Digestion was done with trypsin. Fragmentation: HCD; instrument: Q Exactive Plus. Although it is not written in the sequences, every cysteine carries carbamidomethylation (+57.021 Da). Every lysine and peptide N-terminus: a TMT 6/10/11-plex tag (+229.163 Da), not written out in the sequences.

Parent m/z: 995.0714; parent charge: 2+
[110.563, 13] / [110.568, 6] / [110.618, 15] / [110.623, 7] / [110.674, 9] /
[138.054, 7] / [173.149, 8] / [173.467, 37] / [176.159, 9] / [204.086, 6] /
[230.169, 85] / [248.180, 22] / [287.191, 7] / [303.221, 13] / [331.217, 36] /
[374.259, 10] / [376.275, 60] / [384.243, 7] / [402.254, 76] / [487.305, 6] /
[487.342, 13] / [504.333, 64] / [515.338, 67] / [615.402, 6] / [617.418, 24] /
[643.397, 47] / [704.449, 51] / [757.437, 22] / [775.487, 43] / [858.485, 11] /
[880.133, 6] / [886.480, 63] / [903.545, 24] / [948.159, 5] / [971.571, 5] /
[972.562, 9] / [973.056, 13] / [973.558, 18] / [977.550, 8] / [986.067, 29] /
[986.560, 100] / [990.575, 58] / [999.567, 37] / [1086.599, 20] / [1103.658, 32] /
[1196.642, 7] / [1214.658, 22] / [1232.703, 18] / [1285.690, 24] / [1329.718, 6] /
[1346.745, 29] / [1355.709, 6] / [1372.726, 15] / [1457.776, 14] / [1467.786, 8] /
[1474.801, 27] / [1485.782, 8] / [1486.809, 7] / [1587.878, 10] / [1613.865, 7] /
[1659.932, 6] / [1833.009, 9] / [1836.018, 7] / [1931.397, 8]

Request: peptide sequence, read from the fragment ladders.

Precursor m/z 995.0714 at 2+ works out to 1988.128 Da neutral mass.

The y series is read from the C-terminus and starts from water plus a proton (19.018):
y1 376.275: +357.257 = K(+229.16)
y2 504.333: +128.058 = Q
y3 617.418: +113.085 = L/I
y4 704.449: +87.031 = S
y5 775.487: +71.038 = A
y6 903.545: +128.058 = Q
y7 990.575: +87.030 = S
y8 1103.658: +113.083 = L/I
y9 1232.703: +129.045 = E
y10 1346.745: +114.042 = N
y11 1474.801: +128.056 = Q
y12 1587.878: +113.077 = L/I
Delta mass, final y ion to intact peptide (MH+): 401.26 = a mass that would fit A + T, after taking off the terminal +229.16

The b ladder begins at 1.007 (a proton) and is read from the N-terminus:
b1 331.217: +330.210 = T with the terminal +229.16
b2 402.254: +71.037 = A
b3 515.338: +113.084 = L/I
b4 643.397: +128.059 = Q
b5 757.437: +114.040 = N
b6 886.480: +129.043 = E
b7 999.567: +113.087 = L/I
b8 1086.599: +87.032 = S
b9 1214.658: +128.059 = Q
b10 1285.690: +71.032 = A
b11 1372.726: +87.036 = S
b13 1613.865: +241.139 = a mass that would fit L/I + Q
From the end of the b ladder to the whole peptide (MH+, less water): 357.26 = K(+229.16)

The peptide assignment is TAIQNELSQASIQK, for which the calculated mass is 1988.131 Da. The mass differences alone cannot distinguish L from I.

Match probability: 99%
Peak assignments: 230.169 (intact tag) | 303.221 (a1) | 331.217 (b1) | 374.259 (a2) | 376.275 (y1) | 384.243 (b2-H2O) | 402.254 (b2) | 487.305 (y2-NH3) | 487.342 (a3) | 504.333 (y2) | 515.338 (b3) | 615.402 (a4) | 617.418 (y3) | 643.397 (b4) | 704.449 (y4) | 757.437 (b5) | 775.487 (y5) | 858.485 (a6) | 886.480 (b6) | 903.545 (y6) | 971.571 (a7) | 972.562 (y7-H2O) | 973.558 (y7-NH3) | 986.067 (parent-H2O²⁺) | 986.560 (parent-NH3²⁺) | 990.575 (y7) | 999.567 (b7) | 1086.599 (b8) | 1103.658 (y8) | 1196.642 (b9-H2O) | 1214.658 (b9) | 1232.703 (y9) | 1285.690 (b10) | 1329.718 (y10-NH3) | 1346.745 (y10) | 1355.709 (b11-NH3) | 1372.726 (b11) | 1457.776 (y11-NH3) | 1467.786 (b12-H2O) | 1474.801 (y11) | 1587.878 (y12) | 1613.865 (b13)